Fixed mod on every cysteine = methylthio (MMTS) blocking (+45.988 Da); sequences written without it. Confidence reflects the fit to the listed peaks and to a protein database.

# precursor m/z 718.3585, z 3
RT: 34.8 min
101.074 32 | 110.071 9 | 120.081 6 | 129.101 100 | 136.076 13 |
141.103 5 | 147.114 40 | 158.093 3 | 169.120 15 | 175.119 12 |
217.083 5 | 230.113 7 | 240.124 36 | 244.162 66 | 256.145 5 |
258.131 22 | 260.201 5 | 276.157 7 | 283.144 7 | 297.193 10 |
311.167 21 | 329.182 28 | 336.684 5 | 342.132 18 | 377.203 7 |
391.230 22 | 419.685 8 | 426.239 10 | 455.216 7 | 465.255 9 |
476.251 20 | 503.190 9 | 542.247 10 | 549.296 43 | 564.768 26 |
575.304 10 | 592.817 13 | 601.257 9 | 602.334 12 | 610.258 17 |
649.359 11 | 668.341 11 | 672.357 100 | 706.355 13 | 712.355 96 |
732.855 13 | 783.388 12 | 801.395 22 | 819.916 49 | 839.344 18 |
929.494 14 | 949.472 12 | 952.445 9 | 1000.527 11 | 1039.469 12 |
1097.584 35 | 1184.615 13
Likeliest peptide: QEEKPEDISPAKEPPTTEK
How sure: high, 99%
Lower-ranked matches: none found
Precursor mass error: +0.1 ppm; Bond coverage: 12 of 18; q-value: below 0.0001
Assigned peaks: 672.36 = y6, 129.10 = y1-H2O, 712.36 = prec-H2O^3, 819.92 = y15^2, 549.30 = y10^2, 147.11 = y1, 1097.58 = y10, 329.18 = internal-AKE, 801.40 = y7, 258.13 = b4^2, 342.13 = internal-PED, 839.34 = b7-NH3, 929.49 = y8, 1184.62 = y11, 592.82 = y11^2, 732.86 = b13-NH3^2, 783.39 = y7-H2O, 1039.47 = b9-NH3, 649.36 = y12^2, 1000.53 = y9, 297.19 = internal-PAK, 542.25 = internal-PEDIS, 426.24 = internal-PAKE, 575.30 = y5, 465.26 = y8^2, 952.45 = b8-NH3, 419.69 = b7-H2O^2, 377.20 = y3, 455.22 = internal-PEDI, 276.16 = y2, 230.11 = a2, 336.68 = y6^2

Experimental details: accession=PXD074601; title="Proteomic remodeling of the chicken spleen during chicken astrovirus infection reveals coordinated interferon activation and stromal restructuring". This one is from Gallus gallus. Conditions of this sample: strain: specific-pathogen-free White Leghorn; material: spleen; time: 4 days post-infection. The proteins were cleaved with trypsin. Run on Q Exactive.